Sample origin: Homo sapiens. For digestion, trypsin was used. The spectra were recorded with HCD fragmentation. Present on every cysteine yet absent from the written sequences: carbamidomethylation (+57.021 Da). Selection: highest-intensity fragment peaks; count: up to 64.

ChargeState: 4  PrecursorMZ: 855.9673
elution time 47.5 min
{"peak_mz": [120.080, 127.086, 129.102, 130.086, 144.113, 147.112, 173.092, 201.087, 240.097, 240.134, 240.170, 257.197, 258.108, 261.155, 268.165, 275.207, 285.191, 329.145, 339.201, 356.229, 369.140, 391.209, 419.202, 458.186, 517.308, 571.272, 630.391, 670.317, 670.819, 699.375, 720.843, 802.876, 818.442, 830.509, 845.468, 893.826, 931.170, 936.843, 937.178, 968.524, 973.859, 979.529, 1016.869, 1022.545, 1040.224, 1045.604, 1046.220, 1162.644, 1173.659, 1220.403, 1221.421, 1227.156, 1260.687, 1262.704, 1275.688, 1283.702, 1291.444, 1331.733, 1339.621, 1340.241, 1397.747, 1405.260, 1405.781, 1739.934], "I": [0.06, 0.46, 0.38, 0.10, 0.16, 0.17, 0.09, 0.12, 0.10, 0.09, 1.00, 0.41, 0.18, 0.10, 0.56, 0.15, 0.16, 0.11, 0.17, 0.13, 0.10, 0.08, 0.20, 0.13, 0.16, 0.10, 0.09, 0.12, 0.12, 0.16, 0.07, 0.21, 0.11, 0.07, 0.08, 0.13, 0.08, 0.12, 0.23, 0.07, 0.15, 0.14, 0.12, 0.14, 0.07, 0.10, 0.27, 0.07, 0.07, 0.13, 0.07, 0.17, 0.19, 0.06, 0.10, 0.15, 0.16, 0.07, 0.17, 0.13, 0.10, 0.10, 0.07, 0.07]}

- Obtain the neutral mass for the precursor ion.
  With 1.00728 as the proton mass, (m/z − 1.00728) × 4 = 3419.840 Da.

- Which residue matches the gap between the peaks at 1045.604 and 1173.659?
  The gap is 128.055, which matches glutamine (Q), residue mass 128.059.

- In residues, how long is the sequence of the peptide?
  29 amino acid residues.

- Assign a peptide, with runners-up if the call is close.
  (carb)-KLAEQELIETSERVQLLHSQNTSLINQKK
ID confidence: fairly high

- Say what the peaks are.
    129.102 y1-H2O
  130.086 y1-NH3
  144.113 a1
  147.112 y1
  173.092 int(AE-CO)
  201.087 int(AE)
  240.097 int(EQ-H2O)
  257.197 a2
  258.108 int(EQ)
  268.165 b2-NH3
  275.207 y2
  285.191 b2
  329.145 int(AEQ)
  339.201 b3-NH3
  356.229 b3
  458.186 int(AEQE)
  517.308 y4
  630.391 y5
  699.375 y12^2
  818.442 y21^3
  830.509 y7
  893.826 y23^3
  936.843 y24^3
  937.178 y24^3 M+1
  979.529 y25^3
  1022.545 y26^3
  1045.604 y9
  1046.220 y27^3
  1162.644 y20^2
  1173.659 y10
  1227.156 y21^2
  1260.687 y11
  1283.702 y22^2
  1331.733 y23-NH3^2
  1340.241 y23^2
  1397.747 y12

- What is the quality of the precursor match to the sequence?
  Taking 855.9666 as the calculated m/z, the error equals +0.8 ppm.

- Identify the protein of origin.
  Myosin-6 (MYH6, P13533), residues 1702 to 1730 (other genes whose proteins hold it: 1).

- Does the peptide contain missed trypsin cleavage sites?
  Yes; the enzyme missed 3, after K1, R13 and K28.

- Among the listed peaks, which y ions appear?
  y1, y2, y4, y5, y7, y9, y10, y11, y12, y20, y21, y22, y23, y24, y25, y26 and y27.